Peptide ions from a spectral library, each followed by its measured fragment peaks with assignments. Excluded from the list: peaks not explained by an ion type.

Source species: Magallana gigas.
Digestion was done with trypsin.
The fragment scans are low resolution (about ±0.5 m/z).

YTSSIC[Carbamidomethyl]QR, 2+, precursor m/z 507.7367
237.1 = 15.95 = a2; 247.2 = 5.76 = b2-H2O; 265.1 = 23.23 = b2; 303.2 = 5.15 = y2; 334.2 = 8.17 = b3-H2O
366.8 = 27.64 = y6-H2O++; 375.7 = 5.29 = y6++; 439.2 = 1.62 = b4; 463.2 = 30.76 = y3; 464.2 = 6.49 = y3 M+1
498.8 = 72.46 = prec-H2O++; 524.3 = 3.35 = a5; 534.2 = 6.92 = b5-H2O; 535.2 = 2.31 = b5-H2O M+1; 552.3 = 5.21 = b5
576.2 = 13.95 = y4; 577.3 = 2.70 = y4 M+1; 663.3 = 13.55 = y5; 664.3 = 2.77 = y5 M+1; 712.3 = 2.58 = b6
732.4 = 3.36 = y6-H2O; 750.3 = 100.00 = y6; 751.4 = 29.37 = y6 M+1; 851.4 = 4.72 = y7; 852.3 = 2.50 = y7 M+1
Probability: 0.99

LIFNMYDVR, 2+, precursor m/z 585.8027
175.2 = 1.92 = y1; 199.2 = 16.38 = a2; 227.2 = 17.88 = b2; 274.3 = 20.81 = y2; 374.3 = 4.55 = b3
389.3 = 10.63 = y3; 471.3 = 5.59 = b4-NH3; 472.8 = 31.62 = y7++; 488.3 = 4.60 = b4; 552.3 = 35.03 = y4
553.3 = 8.03 = y4 M+1; 576.6 = 8.51 = prec-H2O++; 602.4 = 6.03 = b5-NH3; 603.4 = 1.99 = b5-NH3 M+1; 619.4 = 12.05 = b5
620.3 = 2.96 = b5 M+1; 683.4 = 11.55 = y5; 684.4 = 3.81 = y5 M+1; 765.4 = 4.62 = b6-NH3; 782.4 = 4.79 = b6
783.4 = 1.88 = b6 M+1; 797.4 = 22.02 = y6; 798.4 = 6.81 = y6 M+1; 897.4 = 16.65 = b7; 898.4 = 6.50 = b7 M+1
944.4 = 100.00 = y7; 945.4 = 37.35 = y7 M+1; 996.5 = 3.73 = b8
Probability: 0.99

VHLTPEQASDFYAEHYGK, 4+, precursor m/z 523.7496
339.4 = 22.81 = b6++; 350.3 = 5.19 = b3; 403.4 = 38.11 = b7++; 438.9 = 26.59 = b8++; 451.3 = 17.38 = b4
452.3 = 4.73 = b4 M+1; 472.7 = 19.01 = y12+++; 482.4 = 4.75 = b9++; 565.5 = 14.45 = y9++; 609.0 = 58.35 = y10++
644.5 = 100.00 = y11++; 677.5 = 14.22 = b6; 678.5 = 7.82 = b6 M+1; 704.4 = 8.26 = y6; 708.6 = 63.04 = y12++
Probability: 0.99

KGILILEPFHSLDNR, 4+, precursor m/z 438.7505
263.2 = 2.06 = b5++; 320.0 = 12.20 = b6++; 329.4 = 10.75 = y8+++; 384.3 = 15.47 = b7++ or a4; 410.1 = 25.51 = y10+++
412.3 = 9.30 = b4; 413.4 = 2.46 = b4 M+1; 493.4 = 100.00 = y8++; 525.3 = 25.32 = b5; 526.3 = 6.30 = b5 M+1
549.0 = 11.17 = y9-H2O++; 557.9 = 32.01 = y9++; 614.5 = 28.69 = y10++; 638.5 = 7.81 = b6; 639.4 = 2.93 = b6 M+1
767.6 = 3.24 = b7
Probability: 0.99